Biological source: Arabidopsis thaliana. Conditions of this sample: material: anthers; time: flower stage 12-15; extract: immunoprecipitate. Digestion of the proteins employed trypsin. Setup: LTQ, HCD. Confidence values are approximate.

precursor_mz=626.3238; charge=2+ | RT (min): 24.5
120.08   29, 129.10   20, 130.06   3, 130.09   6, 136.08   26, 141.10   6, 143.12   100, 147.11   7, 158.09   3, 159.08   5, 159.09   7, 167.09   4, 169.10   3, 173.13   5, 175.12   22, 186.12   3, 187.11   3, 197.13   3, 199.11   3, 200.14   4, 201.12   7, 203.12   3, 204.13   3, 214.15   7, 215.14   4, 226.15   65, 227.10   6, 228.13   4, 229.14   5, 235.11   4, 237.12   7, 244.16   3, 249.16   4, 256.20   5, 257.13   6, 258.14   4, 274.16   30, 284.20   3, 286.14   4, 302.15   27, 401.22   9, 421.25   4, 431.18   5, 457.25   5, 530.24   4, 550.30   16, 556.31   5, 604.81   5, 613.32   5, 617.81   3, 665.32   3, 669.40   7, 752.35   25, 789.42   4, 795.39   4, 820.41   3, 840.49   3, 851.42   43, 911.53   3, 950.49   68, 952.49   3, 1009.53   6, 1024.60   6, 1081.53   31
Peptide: [Carbamidomethyl]-IMVVSDEVFR, probability 80%
Neutral mass: 1250.633 Da
Fragment assignments: 143.12 = a(1), 950.49 = y(8), 851.42 = y(7), 1081.53 = y(9), 274.16 = a(2), 120.08 = imm(F), 302.15 = b(2), 752.35 = y(6), 175.12 = y(1), 550.30 = y(4), 401.22 = b(3), 431.18 = int VSDE, 421.25 = y(3), 158.09 = y(1)-NH3, 169.10 = int VS-H2O, 665.32 = y(5), 187.11 = int VS, 617.81 = precursor-NH3++